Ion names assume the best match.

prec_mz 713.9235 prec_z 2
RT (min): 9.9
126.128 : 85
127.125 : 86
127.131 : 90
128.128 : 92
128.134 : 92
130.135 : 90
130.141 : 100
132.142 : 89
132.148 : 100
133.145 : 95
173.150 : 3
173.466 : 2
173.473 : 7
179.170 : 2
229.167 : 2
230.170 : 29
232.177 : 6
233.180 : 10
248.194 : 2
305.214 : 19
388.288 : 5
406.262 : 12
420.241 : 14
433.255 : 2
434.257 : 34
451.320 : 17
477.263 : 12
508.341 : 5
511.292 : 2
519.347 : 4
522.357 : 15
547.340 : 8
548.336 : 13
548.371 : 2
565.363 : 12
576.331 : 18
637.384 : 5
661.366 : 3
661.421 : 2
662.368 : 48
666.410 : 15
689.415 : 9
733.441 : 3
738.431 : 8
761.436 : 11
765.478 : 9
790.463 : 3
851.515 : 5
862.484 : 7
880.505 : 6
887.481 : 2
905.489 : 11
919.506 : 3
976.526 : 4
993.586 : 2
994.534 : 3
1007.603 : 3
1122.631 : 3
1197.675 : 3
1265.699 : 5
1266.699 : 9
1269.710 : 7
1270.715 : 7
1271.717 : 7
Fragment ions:
305.21,tag ion
406.26,a1
434.26,b1
451.32,y1
508.34,y2
519.35,a2
547.34,b2
548.34,y3-NH3
565.36,y3
662.37,b3
666.41,y4
733.44,a4
761.44,b4
765.48,y5
862.48,b5
880.51,y6
919.51,b6
976.53,b7
993.59,y7
Candidate: [iTRAQ8plex]-EIDVTGGK[iTRAQ8plex]
Probability: 99%
Modified residues: an iTRAQ 8-plex tag on the N-terminus and an iTRAQ 8-plex tag on K8 | Calculated monoisotopic mass: 1425.8289 Da | Precursor mass error: +2.5 ppm | Intensity explained: 17% | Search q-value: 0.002 | Protein's organism: Saccharomyces cerevisiae

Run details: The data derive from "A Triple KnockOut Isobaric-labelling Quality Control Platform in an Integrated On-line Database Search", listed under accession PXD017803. Taxonomy: Saccharomyces cerevisiae. The study presents a quality control platform for isobaric-tag (TMTpro) quantification built on a Triple Knock-Out yeast digest standard, in which knockout channels reveal ratio compression from ion interference. Labelled standard digests are acquired with different acquisition methods to compare interference and instrument performance. Enzyme used for proteolysis: trypsin. Peptide fragmentation: HCD.